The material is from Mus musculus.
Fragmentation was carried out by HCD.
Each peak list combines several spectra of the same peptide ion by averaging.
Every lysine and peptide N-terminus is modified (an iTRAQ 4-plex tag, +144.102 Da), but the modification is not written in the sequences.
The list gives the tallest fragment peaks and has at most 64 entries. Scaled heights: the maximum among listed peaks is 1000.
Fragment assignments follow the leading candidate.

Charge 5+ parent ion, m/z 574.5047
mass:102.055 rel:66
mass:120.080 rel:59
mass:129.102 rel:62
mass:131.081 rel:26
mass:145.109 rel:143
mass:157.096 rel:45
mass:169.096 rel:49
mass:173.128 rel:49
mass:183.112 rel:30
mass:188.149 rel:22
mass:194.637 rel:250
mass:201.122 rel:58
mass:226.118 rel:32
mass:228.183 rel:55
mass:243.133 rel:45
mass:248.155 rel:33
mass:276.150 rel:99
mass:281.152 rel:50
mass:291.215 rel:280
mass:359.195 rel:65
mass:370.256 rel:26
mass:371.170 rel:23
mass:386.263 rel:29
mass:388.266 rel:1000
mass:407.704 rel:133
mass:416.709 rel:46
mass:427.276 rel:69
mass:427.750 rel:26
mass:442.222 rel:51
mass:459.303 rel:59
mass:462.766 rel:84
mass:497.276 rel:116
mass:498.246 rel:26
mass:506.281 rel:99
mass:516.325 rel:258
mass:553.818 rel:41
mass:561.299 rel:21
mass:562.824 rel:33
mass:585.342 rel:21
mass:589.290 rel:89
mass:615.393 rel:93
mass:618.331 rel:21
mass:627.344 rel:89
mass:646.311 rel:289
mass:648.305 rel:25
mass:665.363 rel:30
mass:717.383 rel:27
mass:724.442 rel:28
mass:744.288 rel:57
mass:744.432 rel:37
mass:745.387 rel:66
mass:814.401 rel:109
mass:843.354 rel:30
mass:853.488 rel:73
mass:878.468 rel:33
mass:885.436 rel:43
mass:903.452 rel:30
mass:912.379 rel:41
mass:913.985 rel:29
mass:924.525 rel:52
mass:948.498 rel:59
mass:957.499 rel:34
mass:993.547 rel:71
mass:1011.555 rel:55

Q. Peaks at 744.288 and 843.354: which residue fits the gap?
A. Measured gap 99.066 versus residue mass 99.068: a match to valine (V).

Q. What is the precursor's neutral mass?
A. 2867.487 Da, from (m/z − 1.00728) × 5.

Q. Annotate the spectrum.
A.
* 291.215 = y1 +K
* 388.266 = y2 +P
* 194.637 = y2²⁺
* 459.303 = y3 +A
* 516.325 = y4 +G
* 615.393 = y5 +V
* 744.432 = y6 +E
* 276.150 = b1 +M
* 744.288 = b5
* 843.354 = b6 +V
* 370.256 = y2-H2O
* 442.222 = b3-H3PO4
* 589.290 = b4-H3PO4
* 646.311 = b5-H3PO4
* 745.387 = b6-H3PO4
* 912.379 = b7-H2O
* 903.452 = b8-H3PO4
* 665.363 = b11-H3PO4²⁺
* 878.468 = b15-H3PO4²⁺
* 913.985 = b16-H3PO4²⁺
* 957.499 = b17-H3PO4²⁺
* 248.155 = a1
* 129.102 = int GV-CO
* 157.096 = int GV
* 169.096 = int AP
* 173.128 = int SL-CO
* 183.112 = int SL-H2O
* 201.122 = int SL
* 226.118 = int APG
* 243.133 = int LE
* 427.276 = int PGK
* 724.442 = int PGKPSL
* 102.055 = immonium E
* 120.080 = immonium F
* 145.109 = intact tag

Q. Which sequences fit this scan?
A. MPS[Phospho]FGVSAPGKPSLEASLEVGAPK - very strong, 99%

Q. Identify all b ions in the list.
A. b1, b5 and b6.